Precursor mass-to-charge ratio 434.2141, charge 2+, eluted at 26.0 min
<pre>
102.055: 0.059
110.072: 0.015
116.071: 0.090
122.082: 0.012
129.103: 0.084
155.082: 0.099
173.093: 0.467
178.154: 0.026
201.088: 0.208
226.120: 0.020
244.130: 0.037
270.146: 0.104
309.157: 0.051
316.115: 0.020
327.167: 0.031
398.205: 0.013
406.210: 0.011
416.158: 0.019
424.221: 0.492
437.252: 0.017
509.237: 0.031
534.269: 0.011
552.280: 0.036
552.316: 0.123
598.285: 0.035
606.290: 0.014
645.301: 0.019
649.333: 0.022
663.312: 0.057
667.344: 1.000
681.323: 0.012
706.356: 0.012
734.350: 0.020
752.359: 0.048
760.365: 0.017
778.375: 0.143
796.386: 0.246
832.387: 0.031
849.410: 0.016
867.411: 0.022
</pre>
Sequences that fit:
1. AEDKPGPGP (firm)
Formula: C37H58N10O14 | Matched intensity: 87% | Bonds covered: 8 of 8 | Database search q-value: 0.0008 | From protein: Chromodomain-helicase-DNA-binding protein 6 (CHD6, Q8TD26) | Residues: 2584-2592 | Species: Homo sapiens | Observed mass: 866.414 Da | Order not shown by the fragments: none
Peaks accounted for:
102.055	immonium E
116.071	y1
155.082	y2-H2O
173.093	y2
201.088	b2
244.130	int DK
270.146	y3
309.157	y4-H2O
316.115	b3
327.167	y4
398.205	int DKPG
424.221	y5
552.316	y6
598.285	b6
649.333	y7-H2O
667.344	y7
734.350	b8-H2O
752.359	b8
778.375	y8-H2O
796.386	y8

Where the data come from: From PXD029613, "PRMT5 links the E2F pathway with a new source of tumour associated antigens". The sample under study is from Homo sapiens. HLA class I complexes immunoprecipitated with W6/32 antibody, eluted with acetic acid, peptides separated on ProSwift RP-1S into two pooled fractions (even/odd), label-free, Orbitrap Fusion Lumos. Sample details: strain: HCT116; material: colon cancer cells. Measurement was carried out with no protease digestion. Acquisition instrument: Orbitrap Fusion Lumos.